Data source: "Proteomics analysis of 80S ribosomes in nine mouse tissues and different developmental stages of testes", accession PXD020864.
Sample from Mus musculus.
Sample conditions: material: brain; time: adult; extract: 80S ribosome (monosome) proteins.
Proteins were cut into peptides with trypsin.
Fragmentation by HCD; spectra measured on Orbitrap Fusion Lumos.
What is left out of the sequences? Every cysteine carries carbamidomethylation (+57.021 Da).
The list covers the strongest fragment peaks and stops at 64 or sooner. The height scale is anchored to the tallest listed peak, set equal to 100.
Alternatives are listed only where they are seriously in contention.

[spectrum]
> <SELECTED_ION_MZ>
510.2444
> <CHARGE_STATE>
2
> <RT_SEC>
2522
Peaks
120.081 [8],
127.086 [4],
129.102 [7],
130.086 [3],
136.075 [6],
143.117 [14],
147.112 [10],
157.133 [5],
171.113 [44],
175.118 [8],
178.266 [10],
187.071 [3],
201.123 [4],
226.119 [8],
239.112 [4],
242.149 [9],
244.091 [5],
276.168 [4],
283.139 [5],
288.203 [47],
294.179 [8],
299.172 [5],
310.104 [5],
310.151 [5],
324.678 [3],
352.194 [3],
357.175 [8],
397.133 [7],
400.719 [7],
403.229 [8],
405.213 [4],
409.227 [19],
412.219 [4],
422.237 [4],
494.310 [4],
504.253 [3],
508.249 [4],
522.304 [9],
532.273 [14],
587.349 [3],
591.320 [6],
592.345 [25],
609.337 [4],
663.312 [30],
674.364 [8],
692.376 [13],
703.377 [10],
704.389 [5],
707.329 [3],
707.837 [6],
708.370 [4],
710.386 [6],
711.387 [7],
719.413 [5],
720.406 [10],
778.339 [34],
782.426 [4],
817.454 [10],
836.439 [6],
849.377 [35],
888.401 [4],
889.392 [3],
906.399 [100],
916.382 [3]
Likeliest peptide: LGADMEDLR, probability 99%
Modifications: none; Chemical formula: C41H70N12O16S; Calculated mass: 1018.4753 Da; Bond coverage: 8 of 8; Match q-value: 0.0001; From protein: Apolipoprotein E (Apoe, P08226); Species: Mus musculus; Neutral mass: 1018.474 Da
Peak annotations:
m/z 175.12: y1
m/z 288.20: y2
m/z 403.23: y3
m/z 532.27: y4
m/z 663.31: y5
m/z 778.34: y6
m/z 849.38: y7
m/z 906.40: y8
m/z 171.11: b2
m/z 242.15: b3
m/z 357.18: b4
m/z 143.12: a2
m/z 187.07: internal AD
m/z 244.09: internal GAD
Probably mixed in: VATHLSTPQGLQFK, charge 3, m/z 509.62; its peaks: y1 147.11, y2 294.18, y3 422.24, b5 522.30, y5 592.35, b6 609.34, b7 710.39, y6 720.41, y7 817.45